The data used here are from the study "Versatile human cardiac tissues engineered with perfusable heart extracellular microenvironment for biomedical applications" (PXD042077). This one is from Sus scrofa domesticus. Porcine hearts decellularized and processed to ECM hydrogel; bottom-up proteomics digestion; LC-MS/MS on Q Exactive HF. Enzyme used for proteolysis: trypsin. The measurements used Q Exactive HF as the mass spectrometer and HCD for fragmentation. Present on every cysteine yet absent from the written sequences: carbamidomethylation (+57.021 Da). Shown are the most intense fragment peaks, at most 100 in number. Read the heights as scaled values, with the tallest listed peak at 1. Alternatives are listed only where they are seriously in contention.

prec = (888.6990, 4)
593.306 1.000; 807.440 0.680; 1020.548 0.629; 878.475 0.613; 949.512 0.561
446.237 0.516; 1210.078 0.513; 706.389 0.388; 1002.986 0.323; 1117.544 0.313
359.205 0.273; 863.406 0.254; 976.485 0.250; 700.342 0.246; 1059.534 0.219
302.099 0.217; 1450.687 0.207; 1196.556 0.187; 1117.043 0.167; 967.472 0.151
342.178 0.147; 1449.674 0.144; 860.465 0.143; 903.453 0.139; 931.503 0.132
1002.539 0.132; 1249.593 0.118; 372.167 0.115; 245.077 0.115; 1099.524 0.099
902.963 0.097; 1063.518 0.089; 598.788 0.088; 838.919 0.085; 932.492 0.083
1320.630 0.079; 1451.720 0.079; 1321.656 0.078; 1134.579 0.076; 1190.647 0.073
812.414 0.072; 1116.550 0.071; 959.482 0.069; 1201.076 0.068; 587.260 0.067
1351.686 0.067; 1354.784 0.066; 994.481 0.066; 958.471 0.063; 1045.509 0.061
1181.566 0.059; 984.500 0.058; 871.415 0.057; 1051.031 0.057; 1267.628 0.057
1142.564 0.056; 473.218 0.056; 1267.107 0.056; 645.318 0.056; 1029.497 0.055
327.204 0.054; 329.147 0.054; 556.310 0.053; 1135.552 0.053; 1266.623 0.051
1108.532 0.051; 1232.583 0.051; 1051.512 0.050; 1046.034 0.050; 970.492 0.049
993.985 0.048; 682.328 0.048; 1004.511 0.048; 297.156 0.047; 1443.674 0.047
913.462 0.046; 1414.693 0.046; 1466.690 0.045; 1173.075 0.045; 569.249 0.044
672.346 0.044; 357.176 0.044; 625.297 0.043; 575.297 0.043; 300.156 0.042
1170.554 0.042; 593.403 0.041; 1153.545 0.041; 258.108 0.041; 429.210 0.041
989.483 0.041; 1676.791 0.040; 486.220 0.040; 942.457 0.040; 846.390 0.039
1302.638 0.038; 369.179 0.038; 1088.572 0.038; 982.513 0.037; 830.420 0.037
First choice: AYHTNLYLSADAEKVQEAIDEGIAAATIFSPSR
Match probability: 0.99
Chemical formula: C157H243N41O53; Monoisotopic mass: 3550.7580 Da; Error: +2.5 ppm; Cleavages seen: 25 of 32; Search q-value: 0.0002; Precursor neutral mass: 3550.767 Da
Annotated peaks:
- 245.08: internal-DE
- 258.11: internal-QE
- 297.16: y5(2+)
- 300.16: internal-AID
- 302.10: internal-DEG
- 327.20: internal-IAAA
- 329.15: internal-QEA
- 342.18: y3-NH3
- 357.18: internal-VQE
- 359.21: y3
- 372.17: b3
- 429.21: y4-NH3
- 446.24: y4
- 473.22: b4
- 569.25: b5-H2O
- 575.30: y5-H2O
- 587.26: b5
- 593.31: y5
- 625.30: b11(2+)
- 645.32: b17(3+)
- 672.35: a6
- 682.33: b6-H2O
- 700.34: b6
- 706.39: y6
- 807.44: y7
- 830.42: y24(3+)
- 838.92: b15(2+)
- 846.39: b7-NH3
- 860.47: y8-H2O
- 863.41: b7
- 878.48: y8
- 931.50: y9-H2O
- 932.49: y9-NH3
- 949.51: y9
- 958.47: b8-H2O
- 959.48: b8-H2O iso1
- 967.47: b17(2+)
- 976.49: b8
- 993.99: b18-H2O(2+)
- 994.48: b18-NH3(2+)
- 1002.54: y10-H2O
- 1002.99: b18(2+)
- 1020.55: y10
- 1045.51: b9-H2O
- 1051.03: b19-NH3(2+)
- 1059.53: b19(2+)
- 1063.52: b9
- 1108.53: b20-NH3(2+)
- 1116.55: b10-H2O
- 1117.04: b20(2+)
- 1117.54: b10-NH3
- 1181.57: b21(2+)
- 1190.65: y12
- 1201.08: b22-H2O(2+)
- 1210.08: b22(2+)
- 1249.59: b11
- 1266.62: b23(2+)
- 1320.63: b12
- 1414.69: b27-H2O(2+)
- 1449.67: b13
- 1450.69: b13 iso1